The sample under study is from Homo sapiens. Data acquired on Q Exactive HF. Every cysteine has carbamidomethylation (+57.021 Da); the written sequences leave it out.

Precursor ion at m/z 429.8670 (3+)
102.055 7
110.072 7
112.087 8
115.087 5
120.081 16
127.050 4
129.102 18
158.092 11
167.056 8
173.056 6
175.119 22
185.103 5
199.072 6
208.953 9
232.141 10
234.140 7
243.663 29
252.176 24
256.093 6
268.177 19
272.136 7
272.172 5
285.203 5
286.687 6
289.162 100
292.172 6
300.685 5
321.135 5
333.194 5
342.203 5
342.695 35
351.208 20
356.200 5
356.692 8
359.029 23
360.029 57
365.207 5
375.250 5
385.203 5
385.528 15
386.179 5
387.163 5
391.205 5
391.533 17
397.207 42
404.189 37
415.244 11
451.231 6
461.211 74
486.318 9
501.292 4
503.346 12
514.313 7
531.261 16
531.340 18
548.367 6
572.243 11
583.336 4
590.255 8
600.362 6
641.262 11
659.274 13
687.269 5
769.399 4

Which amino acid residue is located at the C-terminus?
R, that is, arginine.

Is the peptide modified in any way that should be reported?
Yes, it carries phosphorylation on S5.

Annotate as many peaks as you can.
175.119 -> y1 +R, 232.141 -> y2 +G, 289.162 -> y3 +G, 404.189 -> y4 +D, 461.211 -> y5 +G, 590.255 -> y6 +E, 285.203 -> b2 +KR, 531.340 -> b4 +FV, 158.092 -> y1-NH3, 272.136 -> y3-NH3, 386.179 -> y4-H2O, 387.163 -> y4-NH3, 572.243 -> y6-H2O, 659.274 -> y7-H3PO4, 531.261 -> y10-H3PO4++, 268.177 -> b2-NH3, 415.244 -> b3-NH3, 514.313 -> b4-NH3, 600.362 -> b5-H3PO4, 300.685 -> b5-H3PO4++, 365.207 -> b6-H3PO4++, 451.231 -> b8-H3PO4++, 503.346 -> a4, 397.207 -> parent-H3PO4+++, 173.056 -> int(GD), 102.055 -> immonium E, 112.087 -> immonium R-NH3, 120.081 -> immonium F

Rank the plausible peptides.
KRFVS(+79.97)EGDGGR
Assignment confidence: 0.99

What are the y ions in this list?
y1, y2, y3, y4, y5 and y6.

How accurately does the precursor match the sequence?
Calc. m/z 429.8662, error +1.8 ppm.

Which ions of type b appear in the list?
b2 and b4.

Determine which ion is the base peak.
m/z 289.162 corresponds to y3, i.e. the last 3 residues (GGR), charge 1+.